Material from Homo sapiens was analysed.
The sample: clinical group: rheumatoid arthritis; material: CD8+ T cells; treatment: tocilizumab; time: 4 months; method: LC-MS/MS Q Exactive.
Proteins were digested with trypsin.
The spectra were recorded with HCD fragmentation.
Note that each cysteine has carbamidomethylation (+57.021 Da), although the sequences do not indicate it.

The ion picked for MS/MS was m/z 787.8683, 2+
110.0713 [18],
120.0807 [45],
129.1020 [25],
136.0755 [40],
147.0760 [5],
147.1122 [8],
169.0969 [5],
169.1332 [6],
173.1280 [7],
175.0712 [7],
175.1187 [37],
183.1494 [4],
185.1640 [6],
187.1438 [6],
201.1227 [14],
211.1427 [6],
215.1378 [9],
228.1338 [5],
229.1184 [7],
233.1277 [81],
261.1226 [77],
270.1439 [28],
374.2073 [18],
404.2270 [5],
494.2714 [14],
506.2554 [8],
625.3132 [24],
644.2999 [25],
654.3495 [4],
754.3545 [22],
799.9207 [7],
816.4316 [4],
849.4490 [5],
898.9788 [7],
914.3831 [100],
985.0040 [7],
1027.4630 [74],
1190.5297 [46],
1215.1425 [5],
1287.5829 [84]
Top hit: SSLPYICEMTAFR
Chance of being right: 0.99
Other candidates: none close
Modifications: only the fixed ones | Formula: C69H107N17O21S2 | Error: -3.1 ppm | Explained intensity: 84% | Protein match: B-cell differentiation antigen CD72 (CD72, P21854) | Location: 344-356 | Taxon: Homo sapiens
Marked peaks:
110.0713 [18] ?,
120.0807 [45] F immonium,
129.1020 [25] ?,
136.0755 [40] Y immonium,
147.0760 [5] a2,
147.1122 [8] ?,
169.0969 [5] ?,
169.1332 [6] ?,
173.1280 [7] int(SL-CO),
175.0712 [7] b2,
175.1187 [37] y1,
183.1494 [4] int(LP-CO),
185.1640 [6] ?,
187.1438 [6] ?,
201.1227 [14] int(SL),
211.1427 [6] int(LP),
215.1378 [9] ?,
228.1338 [5] ?,
229.1184 [7] ?,
233.1277 [81] int(PY-CO),
261.1226 [77] int(PY),
270.1439 [28] b3-H2O,
374.2073 [18] int(LPY),
404.2270 [5] ?,
494.2714 [14] y4,
506.2554 [8] ?,
625.3132 [24] y5,
644.2999 [25] y10^2,
654.3495 [4] ?,
754.3545 [22] y6,
799.9207 [7] ?,
816.4316 [4] ?,
849.4490 [5] ?,
898.9788 [7] ?,
914.3831 [100] y7,
985.0040 [7] ?,
1027.4630 [74] y8,
1190.5297 [46] y9,
1215.1425 [5] ?,
1287.5829 [84] y10